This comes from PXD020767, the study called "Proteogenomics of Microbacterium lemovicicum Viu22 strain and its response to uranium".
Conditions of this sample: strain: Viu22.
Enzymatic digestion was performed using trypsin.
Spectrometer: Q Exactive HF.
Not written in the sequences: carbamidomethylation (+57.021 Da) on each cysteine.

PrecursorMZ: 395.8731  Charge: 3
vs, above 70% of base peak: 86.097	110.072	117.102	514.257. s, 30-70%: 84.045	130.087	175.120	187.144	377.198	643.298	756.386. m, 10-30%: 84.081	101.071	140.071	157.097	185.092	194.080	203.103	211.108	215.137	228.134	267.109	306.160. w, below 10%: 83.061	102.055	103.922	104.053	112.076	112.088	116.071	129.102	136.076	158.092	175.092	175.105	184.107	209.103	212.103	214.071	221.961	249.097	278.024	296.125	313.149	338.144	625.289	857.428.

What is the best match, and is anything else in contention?
VQTTLEHAMR
Assignment confidence: firm

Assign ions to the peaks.
84.045: immonium E-H2O, 86.097: immonium L/I, 101.071: immonium Q, 102.055: immonium E, 104.053: immonium M, 110.072: immonium H, 112.088: immonium R-NH3, 158.092: y1-NH3, 175.120: y1, 185.092: internal TT-H2O, 187.144: internal TL-CO, 203.103: internal TT, 209.103: internal HA, 211.108: b2-NH3, 215.137: internal TL, 228.134: b2, 249.097: internal EH-H2O, 267.109: internal EH, 306.160: y2, 313.149: y5-H2O++, 338.144: internal EHA, 377.198: y3, 514.257: y4, 625.289: y5-H2O, 643.298: y5, 756.386: y6, 857.428: y7